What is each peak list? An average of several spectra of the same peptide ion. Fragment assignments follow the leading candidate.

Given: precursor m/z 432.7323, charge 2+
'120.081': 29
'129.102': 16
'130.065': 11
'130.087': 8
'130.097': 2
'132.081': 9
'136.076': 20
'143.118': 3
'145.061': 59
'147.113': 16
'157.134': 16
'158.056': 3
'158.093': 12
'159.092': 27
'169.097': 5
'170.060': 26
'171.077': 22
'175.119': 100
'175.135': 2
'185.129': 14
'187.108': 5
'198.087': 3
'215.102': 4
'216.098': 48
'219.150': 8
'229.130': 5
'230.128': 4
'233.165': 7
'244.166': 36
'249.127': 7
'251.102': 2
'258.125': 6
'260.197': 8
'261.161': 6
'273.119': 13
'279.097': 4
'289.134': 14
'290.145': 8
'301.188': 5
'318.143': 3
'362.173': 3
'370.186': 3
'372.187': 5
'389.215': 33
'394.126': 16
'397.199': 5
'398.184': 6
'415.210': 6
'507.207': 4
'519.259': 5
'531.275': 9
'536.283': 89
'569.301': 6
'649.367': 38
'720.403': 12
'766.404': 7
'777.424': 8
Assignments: imm. F (120.08), b2 (145.06), AL-CO internal (157.13), y1-NH3 (158.09), y1 (175.12), AL internal (185.13), VD-CO internal (187.11), b3-H2O (198.09), VD internal (215.10), b3 (216.10), LF-CO internal (233.17), LF internal (261.16), y2-NH3 (273.12), y2 (290.15), FVD internal (362.17), y3-NH3 (372.19), y3 (389.22), y4-NH3 (519.26), y4 (536.28), y5 (649.37), y6 (720.40), y7 (777.42)
Top candidate: SGALFVDR
Estimated confidence: very high
Mods: none
Cleavages seen: 7 of 7
From protein: Inorganic pyrophosphatase (ppa, P0A7A9)
Location: 37-44
Protein's organism: Escherichia coli

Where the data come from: Source organism: Escherichia coli. Method used for fragmentation: HCD.